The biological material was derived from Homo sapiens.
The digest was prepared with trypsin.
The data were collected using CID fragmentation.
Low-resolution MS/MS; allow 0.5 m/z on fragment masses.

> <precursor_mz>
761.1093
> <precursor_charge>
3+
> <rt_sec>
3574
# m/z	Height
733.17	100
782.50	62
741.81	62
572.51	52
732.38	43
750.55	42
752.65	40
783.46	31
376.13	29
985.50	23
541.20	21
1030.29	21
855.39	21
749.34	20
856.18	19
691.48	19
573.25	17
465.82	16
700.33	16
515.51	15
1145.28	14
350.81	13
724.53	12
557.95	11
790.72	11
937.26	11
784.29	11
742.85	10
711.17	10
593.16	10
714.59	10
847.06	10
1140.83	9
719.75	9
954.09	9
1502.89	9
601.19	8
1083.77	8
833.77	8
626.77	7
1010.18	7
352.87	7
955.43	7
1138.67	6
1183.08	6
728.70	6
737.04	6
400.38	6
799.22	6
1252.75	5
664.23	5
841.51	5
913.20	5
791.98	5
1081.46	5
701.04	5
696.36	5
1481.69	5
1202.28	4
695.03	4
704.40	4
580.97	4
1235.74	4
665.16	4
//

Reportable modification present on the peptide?
Yes, it bears a TMT 6/10/11-plex tag on the N-terminus and a TMT 6/10/11-plex tag on K17.

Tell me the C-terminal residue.
Lysine, K.

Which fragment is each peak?
376.13 -> y1 +K[+229.1629], 782.50 -> y5, 1081.46 -> y8 +PTT, 541.20 -> y8(2+), 1138.67 -> y9 +G, 1252.75 -> y10 +N, 626.77 -> y10(2+), 741.81 -> y12(2+) +MV, 700.33 -> b4, 350.81 -> b4(2+), 400.38 -> b5(2+) +V, 465.82 -> b6(2+) +M, 515.51 -> b7(2+) +V, 601.19 -> b9(2+) +NG, 750.55 -> b12(2+) +PTT, 855.39 -> b14(2+) +PI, 1235.74 -> y10-NH3, 733.17 -> y12-H2O(2+), 1481.69 -> b12-H2O, 572.51 -> b8(2+) or y3, 783.46 -> y5+i

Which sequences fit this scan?
[+229.1629]-YLGHVMVNGPTTPIPVK[+229.1629]
Assignment confidence: 0.99
Next best: none found